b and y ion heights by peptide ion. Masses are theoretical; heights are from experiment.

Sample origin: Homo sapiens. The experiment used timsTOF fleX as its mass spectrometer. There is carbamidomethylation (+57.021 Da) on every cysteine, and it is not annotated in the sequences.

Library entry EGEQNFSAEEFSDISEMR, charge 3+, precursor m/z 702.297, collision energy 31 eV
306.159 52 y2
435.202 63 y3
492.726 85 y8 2+
522.234 41 y4
635.318 50 y5
657.288 84 y11 2+
750.345 100 y6
792.316 68 b7
837.377 48 y7
984.445 32 y8
992.396 42 b9
1113.488 32 y9
1121.438 39 b10

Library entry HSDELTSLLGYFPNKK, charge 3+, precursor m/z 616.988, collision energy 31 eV
225.098 30 b2
317.190 23 y5 2+
340.125 50 b3
427.232 24 y7 2+
469.168 19 b4
483.774 27 y8 2+
486.303 27 y4
498.753 45 b9 2+
527.264 46 b10 2+
540.316 23 y9 2+
582.252 30 b5
583.832 12 y10 2+
633.372 20 y5
634.356 17 y11 2+
683.299 27 b6
770.332 44 b7
796.435 18 y6
851.925 20 b15 2+
853.457 100 y7
856.449 35 y15 2+
883.416 27 b8
966.541 28 y8
996.500 17 b9
1053.521 15 b10
1079.625 26 y9

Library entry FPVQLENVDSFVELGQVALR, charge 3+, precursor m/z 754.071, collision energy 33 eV
288.203 30 y2
322.198 43 y6 2+
359.240 44 y3
458.309 40 y4
472.255 34 b4
492.795 10 y9 2+
585.340 20 b5
586.367 25 y5
643.389 100 y6
714.382 20 b6
756.473 58 y7
828.425 22 b7
838.436 28 y15 2+
885.515 32 y8
927.493 15 b8
984.584 39 y9
1042.520 25 b9
1129.552 23 b10
1131.652 24 y10
1218.684 19 y11
1276.621 24 b11
1375.689 13 b12
1504.732 18 b13

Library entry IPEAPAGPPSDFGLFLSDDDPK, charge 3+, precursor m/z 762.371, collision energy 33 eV
359.193 36 y3
395.185 50 y7 2+
411.224 38 b4
468.719 22 y8 2+
474.219 61 y4
508.277 31 b5
525.261 52 y9 2+
579.314 22 b6
589.246 45 y5
636.335 52 b7
676.278 100 y6
733.388 38 b8
789.362 56 y7
917.473 36 b10
936.431 47 y8
1032.500 28 b11
1049.515 28 y9
1106.536 38 y10
1236.589 44 b13
1349.674 39 b14

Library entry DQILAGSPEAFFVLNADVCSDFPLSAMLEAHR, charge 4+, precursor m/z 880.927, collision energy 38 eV
244.093 91 b2
357.177 50 b3
383.215 77 y3
470.261 82 b4
512.258 44 y4
541.298 63 b5
562.798 56 y10 2+
598.320 19 b6
625.342 68 y5
636.332 80 y11 2+
685.352 100 b7
737.361 71 y13 2+
756.382 43 y6
817.377 66 y14 2+
827.419 41 y7
866.911 73 y15 2+
914.451 42 y8
924.424 86 y16 2+
959.943 77 y17 2+
982.484 9 b10
1016.964 77 y18 2+
1073.506 50 y19 2+
1123.041 79 y20 2+
1124.588 23 y10
1129.552 46 b11
1196.575 73 y21 2+
1276.621 35 b12
1305.628 61 y23 2+
1375.689 42 b13
1418.675 79 y25 2+
1602.816 10 b15